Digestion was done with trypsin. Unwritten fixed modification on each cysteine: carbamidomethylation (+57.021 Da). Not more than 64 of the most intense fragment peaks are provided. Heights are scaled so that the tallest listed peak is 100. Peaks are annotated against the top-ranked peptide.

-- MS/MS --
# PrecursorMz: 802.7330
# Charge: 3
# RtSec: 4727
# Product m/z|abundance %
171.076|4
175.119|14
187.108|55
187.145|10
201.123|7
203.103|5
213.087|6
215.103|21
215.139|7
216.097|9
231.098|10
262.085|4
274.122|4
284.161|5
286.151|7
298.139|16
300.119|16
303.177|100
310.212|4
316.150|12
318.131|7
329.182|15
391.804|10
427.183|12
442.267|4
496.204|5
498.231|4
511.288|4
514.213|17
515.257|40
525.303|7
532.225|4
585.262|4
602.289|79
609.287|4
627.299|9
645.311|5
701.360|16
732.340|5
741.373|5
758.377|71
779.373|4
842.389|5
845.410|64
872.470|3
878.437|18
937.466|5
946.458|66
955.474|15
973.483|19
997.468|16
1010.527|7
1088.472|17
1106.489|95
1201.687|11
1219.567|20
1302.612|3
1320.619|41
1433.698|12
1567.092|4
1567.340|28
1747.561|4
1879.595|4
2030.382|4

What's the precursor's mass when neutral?
2405.177 Da [(m/z − 1.00728) × 3].

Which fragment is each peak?
303.177	y2
1106.489	y10
602.289	y5
758.377	y7
946.458	y9
845.410	y8
187.108	a2
1320.619	y12
515.257	y4
215.103	b2
1219.567	y11
973.483	b9
514.213	b5-H2O
1088.472	y10-H2O
701.360	y6
298.139	b3-H2O
300.119	SPD internal
955.474	b9-H2O
329.182	ISQ internal
175.119	y1
316.150	b3
427.183	b4-H2O
1433.698	y13
231.098	TE internal
187.145	LT-CO internal
627.299	b6-H2O
216.097	SQ internal
215.139	LT internal
286.151	y2-NH3
318.131	TES internal
201.123	VT internal
213.087	PD internal
842.389	b8-H2O
203.103	TE-CO internal
645.311	b6
284.161	VSP internal
732.340	b7
585.262	y5-NH3
498.231	y4-NH3
274.122	IC internal
262.085	CT internal
532.225	b5
442.267	ISQL internal
1302.612	y12-H2O

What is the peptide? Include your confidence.
DVTESISQLLTICTSGVSPDQR [0.99]